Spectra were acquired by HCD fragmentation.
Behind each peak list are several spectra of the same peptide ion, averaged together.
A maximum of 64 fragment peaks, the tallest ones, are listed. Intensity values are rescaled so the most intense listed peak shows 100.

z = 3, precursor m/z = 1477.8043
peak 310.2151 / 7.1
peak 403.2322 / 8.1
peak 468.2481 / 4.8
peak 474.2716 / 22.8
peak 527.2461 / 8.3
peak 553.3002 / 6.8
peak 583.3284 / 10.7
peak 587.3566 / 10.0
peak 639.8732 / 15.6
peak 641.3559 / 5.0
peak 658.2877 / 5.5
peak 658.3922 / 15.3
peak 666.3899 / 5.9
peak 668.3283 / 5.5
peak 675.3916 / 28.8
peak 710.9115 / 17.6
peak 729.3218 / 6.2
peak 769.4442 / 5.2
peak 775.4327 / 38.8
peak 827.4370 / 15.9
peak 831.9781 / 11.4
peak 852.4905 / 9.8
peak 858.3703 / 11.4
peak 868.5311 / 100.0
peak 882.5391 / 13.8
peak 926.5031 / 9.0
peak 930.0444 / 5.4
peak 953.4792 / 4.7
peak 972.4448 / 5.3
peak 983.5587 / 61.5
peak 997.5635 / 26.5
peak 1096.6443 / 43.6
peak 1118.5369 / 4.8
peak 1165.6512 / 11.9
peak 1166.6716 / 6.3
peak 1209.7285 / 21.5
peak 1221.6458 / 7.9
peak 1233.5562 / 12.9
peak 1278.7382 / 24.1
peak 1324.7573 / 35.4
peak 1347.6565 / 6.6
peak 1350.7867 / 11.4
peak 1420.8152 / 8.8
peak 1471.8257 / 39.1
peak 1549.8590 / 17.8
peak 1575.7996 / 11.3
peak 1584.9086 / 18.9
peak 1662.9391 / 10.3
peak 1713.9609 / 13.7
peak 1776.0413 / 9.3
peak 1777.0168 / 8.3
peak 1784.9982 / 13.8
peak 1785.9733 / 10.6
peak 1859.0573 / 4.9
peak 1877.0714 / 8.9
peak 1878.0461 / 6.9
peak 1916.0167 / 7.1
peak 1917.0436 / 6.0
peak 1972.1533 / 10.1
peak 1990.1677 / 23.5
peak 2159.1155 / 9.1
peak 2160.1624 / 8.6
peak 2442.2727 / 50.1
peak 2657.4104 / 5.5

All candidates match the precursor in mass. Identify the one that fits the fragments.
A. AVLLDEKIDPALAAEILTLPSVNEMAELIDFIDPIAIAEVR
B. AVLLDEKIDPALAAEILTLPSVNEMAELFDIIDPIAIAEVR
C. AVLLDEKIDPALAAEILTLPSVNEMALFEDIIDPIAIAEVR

Result: B, AVLLDEKIDPALAAEILTLPSVNEMAELFDIIDPIAIAEVR. Matched ions (b and y): 33 for A, 35 for B and 33 for C.

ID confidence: confident
What each peak is: 403.2322 [y_3] | 474.2716 [y_4] | 587.3566 [y_5] | 658.3922 [y_6] | 868.5311 [y_8] | 983.5587 [y_9] | 1096.6443 [y_10] | 1209.7285 [y_11] | 1324.7573 [y_12] | 1471.8257 [y_13] | 1584.9086 [y_14] | 1713.9609 [y_15] | 1784.9982 [y_16] | 1916.0167 [y_17] | 2159.1155 [y_19] | 2442.2727 [y_22] | 1221.6458 [y_22++] | 641.3559 [b_6] | 769.4442 [b_7] | 882.5391 [b_8] | 997.5635 [b_9] | 1165.6512 [b_11] | 583.3284 [b_11++] | 1278.7382 [b_12] | 639.8732 [b_12++] | 675.3916 [b_13++] | 1420.8152 [b_14] | 710.9115 [b_14++] | 1549.8590 [b_15] | 775.4327 [b_15++] | 1662.9391 [b_16] | 831.9781 [b_16++] | 1776.0413 [b_17] | 1877.0714 [b_18] | 1990.1677 [b_19] | 666.3899 [b_13-H2O++] | 1859.0573 [b_18-H2O] | 930.0444 [b_18-H2O++] | 1972.1533 [b_19-H2O] | 527.2461 [internal-PSVNE] | 553.3002 [internal-PALAAE] | 658.2877 [internal-PSVNEM] | 1166.6716 [b_11 13C] | 1777.0168 [b_17 13C] | 1785.9733 [y_16 13C] | 1878.0461 [b_18 13C] | 1917.0436 [y_17 13C]